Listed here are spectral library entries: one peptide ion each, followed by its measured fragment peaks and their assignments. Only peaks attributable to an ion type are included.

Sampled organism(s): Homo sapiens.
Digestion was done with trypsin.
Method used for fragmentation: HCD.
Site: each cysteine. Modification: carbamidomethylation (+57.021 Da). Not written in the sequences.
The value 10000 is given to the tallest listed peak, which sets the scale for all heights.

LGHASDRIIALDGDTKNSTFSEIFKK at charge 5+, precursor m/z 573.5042
(275.207 4045) (y2)
(308.170 4607) (b3)
(330.164 1689) (int(SEI))
(369.185 800) (b7++)
(376.220 1545) (y6++)
(379.207 2109) (b4)
(422.274 7114) (y3)
(425.728 2338) (b8++)
(477.260 703) (y12+++)
(482.271 2927) (b9++)
(517.789 9282) (b10++)
(535.358 5605) (y4)
(631.844 2031) (b12++)
(651.343 10000) (b13-H2O++)
(664.405 2878) (y5)
(717.864 2449) (b14++)
(737.371 811) (b7)
(751.432 8496) (y6)
(768.389 820) (b15++)
(898.500 2037) (y7)
(963.533 1798) (b9)
(1034.572 1996) (b10)
Confidence: high